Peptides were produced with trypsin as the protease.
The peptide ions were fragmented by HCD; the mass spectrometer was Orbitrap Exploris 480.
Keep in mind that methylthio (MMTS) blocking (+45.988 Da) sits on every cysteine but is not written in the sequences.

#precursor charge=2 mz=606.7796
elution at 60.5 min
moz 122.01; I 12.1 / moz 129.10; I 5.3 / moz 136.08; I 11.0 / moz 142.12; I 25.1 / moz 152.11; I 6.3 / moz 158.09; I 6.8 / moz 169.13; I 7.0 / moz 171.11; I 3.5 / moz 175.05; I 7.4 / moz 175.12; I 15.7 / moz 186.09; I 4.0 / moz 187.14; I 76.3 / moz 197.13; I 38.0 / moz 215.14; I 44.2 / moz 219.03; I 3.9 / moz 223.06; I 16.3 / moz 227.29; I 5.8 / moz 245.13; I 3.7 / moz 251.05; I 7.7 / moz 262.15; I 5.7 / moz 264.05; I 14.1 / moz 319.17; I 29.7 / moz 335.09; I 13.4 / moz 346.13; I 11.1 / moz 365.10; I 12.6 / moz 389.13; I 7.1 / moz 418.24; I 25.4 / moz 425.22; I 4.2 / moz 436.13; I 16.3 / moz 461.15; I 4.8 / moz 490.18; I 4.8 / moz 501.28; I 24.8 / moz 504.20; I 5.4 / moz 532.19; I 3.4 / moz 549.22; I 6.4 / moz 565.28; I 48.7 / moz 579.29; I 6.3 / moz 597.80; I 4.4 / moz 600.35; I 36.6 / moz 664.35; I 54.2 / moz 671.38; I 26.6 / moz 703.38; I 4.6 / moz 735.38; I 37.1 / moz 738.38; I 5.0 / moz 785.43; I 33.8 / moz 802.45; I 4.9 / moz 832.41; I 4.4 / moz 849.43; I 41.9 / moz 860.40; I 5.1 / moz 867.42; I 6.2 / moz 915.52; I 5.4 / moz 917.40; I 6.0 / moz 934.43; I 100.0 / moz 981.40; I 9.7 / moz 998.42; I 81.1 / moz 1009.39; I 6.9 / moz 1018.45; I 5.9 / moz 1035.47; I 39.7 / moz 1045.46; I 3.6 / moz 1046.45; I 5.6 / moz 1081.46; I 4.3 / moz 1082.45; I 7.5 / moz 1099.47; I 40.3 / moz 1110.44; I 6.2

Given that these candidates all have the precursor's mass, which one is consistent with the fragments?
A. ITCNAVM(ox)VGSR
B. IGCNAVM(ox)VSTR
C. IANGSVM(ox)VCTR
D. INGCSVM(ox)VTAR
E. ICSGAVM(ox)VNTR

It is A, ITCNAVM(ox)VGSR.

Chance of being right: 99%
Peak identities: 158.09 [y1-NH3] | 171.11 [int AV] | 175.12 [y1] | 186.09 [int NA] | 187.14 [a2] | 197.13 [b2-H2O] | 215.14 [b2] | 223.06 [int TC-CO] | 245.13 [y2-NH3] | 251.05 [int TC] | 262.15 [y2] | 264.05 [int CN] | 319.17 [y3] | 335.09 [int CNA] | 346.13 [b3-H2O] | 365.10 [int TCN] | 418.24 [y4] | 425.22 [y8++] | 436.13 [int TCNA] | 461.15 [b4-NH3] | 501.28 [y5-CH4SO] | 532.19 [b5-NH3] | 549.22 [b5] | 565.28 [y5] | 600.35 [y6-CH4SO] | 664.35 [y6] | 671.38 [y7-CH4SO] | 735.38 [y7] | 785.43 [y8-CH4SO] | 832.41 [y8-NH3] | 849.43 [y8] | 934.43 [y9-CH4SO] | 981.40 [y9-NH3] | 998.42 [y9] | 1035.47 [y10-CH4SO] | 1081.46 [y10-H2O] | 1082.45 [y10-NH3] | 1099.47 [y10]